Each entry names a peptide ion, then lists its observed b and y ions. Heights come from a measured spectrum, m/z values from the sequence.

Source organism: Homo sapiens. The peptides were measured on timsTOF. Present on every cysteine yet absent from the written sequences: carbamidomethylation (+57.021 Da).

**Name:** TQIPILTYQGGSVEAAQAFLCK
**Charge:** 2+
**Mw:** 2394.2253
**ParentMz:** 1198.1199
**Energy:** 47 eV
m/z & Rel. Int. [%] & assignment \\
343.198 & 80 & b3 \\
553.334 & 64 & b5 \\
567.296 & 78 & y4 \\
638.333 & 58 & y5 \\
666.419 & 100 & b6 \\
766.392 & 48 & y6 \\
767.466 & 35 & b7 \\
837.429 & 44 & y7 \\
930.529 & 40 & b8 \\
1037.508 & 20 & y9 \\
1223.609 & 31 & y11 \\
1487.774 & 35 & b14 \\
1629.848 & 24 & b16 \\
//

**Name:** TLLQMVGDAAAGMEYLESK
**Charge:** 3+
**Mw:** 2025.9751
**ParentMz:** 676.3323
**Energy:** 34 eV
m/z & Rel. Int. [%] & assignment \\
450.213 & 80 & y7^2 \\
456.282 & 57 & b4 \\
587.322 & 56 & b5 \\
639.335 & 43 & y5 \\
686.391 & 65 & b6 \\
768.377 & 22 & y6 \\
858.439 & 93 & b8 \\
899.418 & 33 & y7 \\
929.476 & 65 & b9 \\
956.439 & 47 & y8 \\
1000.513 & 94 & b10 \\
1027.476 & 100 & y9 \\
1071.550 & 27 & b11 \\
1098.514 & 21 & y10 \\
//

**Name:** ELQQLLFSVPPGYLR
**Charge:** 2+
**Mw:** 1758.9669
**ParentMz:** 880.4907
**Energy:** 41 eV
m/z & Rel. Int. [%] & assignment \\
371.193 & 12 & b3 \\
499.251 & 50 & b4 \\
605.341 & 21 & y5 \\
612.335 & 65 & b5 \\
702.393 & 100 & y6 \\
725.419 & 27 & b6 \\
801.462 & 34 & y7 \\
872.488 & 53 & b7 \\
888.494 & 12 & y8 \\
959.520 & 20 & b8 \\
1035.562 & 41 & y9 \\
1058.588 & 24 & b9 \\
1148.646 & 24 & y10 \\
1261.730 & 15 & y11 \\
1389.789 & 18 & y12 \\
1517.848 & 11 & y13 \\
//

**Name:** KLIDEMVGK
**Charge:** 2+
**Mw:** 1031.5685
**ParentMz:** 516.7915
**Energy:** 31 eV
m/z & Rel. Int. [%] & assignment \\
204.134 & 33 & y2 \\
242.186 & 20 & b2 \\
303.203 & 28 & y3 \\
355.270 & 23 & b3 \\
434.243 & 17 & y4 \\
470.297 & 26 & b4 \\
563.286 & 13 & y5 \\
599.340 & 20 & b5 \\
678.313 & 54 & y6 \\
730.380 & 25 & b6 \\
791.397 & 100 & y7 \\
829.449 & 25 & b7 \\
886.470 & 19 & b8 \\
904.481 & 49 & y8 \\
//

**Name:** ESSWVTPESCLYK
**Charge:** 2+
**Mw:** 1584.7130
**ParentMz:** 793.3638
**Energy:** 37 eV
m/z & Rel. Int. [%] & assignment \\
304.114 & 23 & b3 \\
490.193 & 100 & b4 \\
583.291 & 14 & y4 \\
589.262 & 69 & b5 \\
670.323 & 37 & y5 \\
690.309 & 21 & b6 \\
799.365 & 17 & y6 \\
896.418 & 70 & y7 \\
997.466 & 79 & y8 \\
1096.534 & 34 & y9 \\
1276.551 & 26 & b11 \\
1282.614 & 14 & y10 \\
//

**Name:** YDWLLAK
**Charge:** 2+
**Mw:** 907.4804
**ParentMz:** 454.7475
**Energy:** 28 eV
m/z & Rel. Int. [%] & assignment \\
218.150 & 33 & y2 \\
279.098 & 37 & b2 \\
331.234 & 72 & y3 \\
444.318 & 29 & y4 \\
465.177 & 21 & b3 \\
578.261 & 18 & b4 \\
630.397 & 100 & y5 \\
745.424 & 24 & y6 \\
//

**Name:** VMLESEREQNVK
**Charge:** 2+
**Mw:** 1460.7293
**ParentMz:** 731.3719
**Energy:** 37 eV
m/z & Rel. Int. [%] & assignment \\
231.116 & 100 & b2 \\
344.200 & 49 & b3 \\
473.243 & 78 & b4 \\
488.283 & 42 & y4 \\
560.275 & 27 & b5 \\
617.325 & 70 & y5 \\
689.317 & 35 & b6 \\
773.426 & 42 & y6 \\
845.419 & 40 & b7 \\
902.469 & 50 & y7 \\
974.461 & 64 & b8 \\
989.501 & 71 & y8 \\
1102.520 & 37 & b9 \\
1118.544 & 63 & y9 \\
1216.563 & 37 & b10 \\
1231.628 & 65 & y10 \\
1315.631 & 63 & b11 \\
//

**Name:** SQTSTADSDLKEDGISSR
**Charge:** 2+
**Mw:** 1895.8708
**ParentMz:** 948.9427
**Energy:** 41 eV
m/z & Rel. Int. [%] & assignment \\
519.289 & 61 & y5 \\
891.453 & 47 & y8 \\
1321.623 & 100 & y12 \\
1378.597 & 72 & b13 \\
1392.660 & 38 & y13 \\
//

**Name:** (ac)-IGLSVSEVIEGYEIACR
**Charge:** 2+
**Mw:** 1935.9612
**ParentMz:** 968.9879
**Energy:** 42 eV
m/z & Rel. Int. [%] & assignment \\
213.123 & 100 & b2 \\
335.150 & 46 & y2 \\
406.187 & 58 & y3 \\
413.239 & 80 & b4 \\
519.271 & 59 & y4 \\
599.340 & 28 & b6 \\
648.313 & 45 & y5 \\
728.383 & 60 & b7 \\
811.377 & 65 & y6 \\
827.451 & 92 & b8 \\
868.398 & 63 & y7 \\
940.535 & 83 & b9 \\
997.441 & 43 & y8 \\
1110.525 & 64 & y9 \\
1126.599 & 85 & b11 \\
1209.593 & 37 & y10 \\
1418.705 & 42 & b13 \\
1425.668 & 74 & y12 \\
//

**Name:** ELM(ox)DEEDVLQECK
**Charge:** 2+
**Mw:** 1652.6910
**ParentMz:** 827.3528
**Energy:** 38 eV
m/z & Rel. Int. [%] & assignment \\
307.143 & 72 & y2 \\
390.169 & 97 & b3 \\
436.186 & 100 & y3 \\
564.245 & 51 & y4 \\
677.329 & 34 & y5 \\
891.424 & 26 & y7 \\
977.377 & 29 & b8 \\
1020.467 & 42 & y8 \\
//

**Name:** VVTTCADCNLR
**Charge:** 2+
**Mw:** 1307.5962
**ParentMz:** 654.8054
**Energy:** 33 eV
m/z & Rel. Int. [%] & assignment \\
199.144 & 53 & b2 \\
288.203 & 84 & y2 \\
300.192 & 55 & b3 \\
401.239 & 61 & b4 \\
402.246 & 100 & y3 \\
562.277 & 59 & y4 \\
677.304 & 80 & y5 \\
748.341 & 83 & y6 \\
908.371 & 68 & y7 \\
1009.419 & 82 & y8 \\
1110.467 & 63 & y9 \\
1209.535 & 52 & y10 \\
//

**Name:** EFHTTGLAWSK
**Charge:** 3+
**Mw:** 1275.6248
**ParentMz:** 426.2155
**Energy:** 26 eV
m/z & Rel. Int. [%] & assignment \\
234.145 & 22 & y2 \\
246.134 & 13 & y4^2 \\
258.116 & 10 & b4^2 \\
277.118 & 13 & b2 \\
414.177 & 24 & b3 \\
420.224 & 81 & y3 \\
491.261 & 100 & y4 \\
500.764 & 14 & y9^2 \\
515.225 & 18 & b4 \\
574.298 & 18 & y10^2 \\
604.345 & 15 & y5 \\
616.273 & 19 & b5 \\
661.367 & 31 & y6 \\
673.294 & 28 & b6 \\
762.414 & 7 & y7 \\
786.378 & 8 & b7 \\
857.415 & 10 & b8 \\
863.462 & 7 & y8 \\
//

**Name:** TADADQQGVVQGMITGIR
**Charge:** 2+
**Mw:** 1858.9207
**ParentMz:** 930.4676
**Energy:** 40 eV
m/z & Rel. Int. [%] & assignment \\
288.119 & 76 & b3 \\
345.224 & 100 & y3 \\
446.272 & 51 & y4 \\
474.183 & 48 & b5 \\
559.356 & 45 & y5 \\
602.242 & 70 & b6 \\
690.397 & 46 & y6 \\
730.300 & 37 & b7 \\
747.418 & 55 & y7 \\
787.322 & 23 & b8 \\
875.477 & 46 & y8 \\
886.390 & 56 & b9 \\
974.545 & 68 & y9 \\
985.458 & 82 & b10 \\
1073.614 & 54 & y10 \\
1113.517 & 64 & b11 \\
1130.635 & 52 & y11 \\
1170.539 & 39 & b12 \\
1258.694 & 46 & y12 \\
1301.579 & 25 & b13 \\
//

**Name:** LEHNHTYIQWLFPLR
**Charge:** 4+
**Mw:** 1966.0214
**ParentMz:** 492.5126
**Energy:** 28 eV
m/z & Rel. Int. [%] & assignment \\
366.675 & 39 & b6^2 \\
385.256 & 81 & y3 \\
448.206 & 49 & b7^2 \\
504.749 & 100 & b8^2 \\
532.324 & 85 & y4 \\
568.778 & 38 & b9^2 \\
631.295 & 50 & b5 \\
645.408 & 26 & y5 \\
661.817 & 31 & b10^2 \\
732.342 & 25 & b6 \\
831.488 & 24 & y6 \\
895.406 & 34 & b7 \\
959.546 & 24 & y7 \\
1008.490 & 20 & b8 \\
1136.548 & 29 & b9 \\
//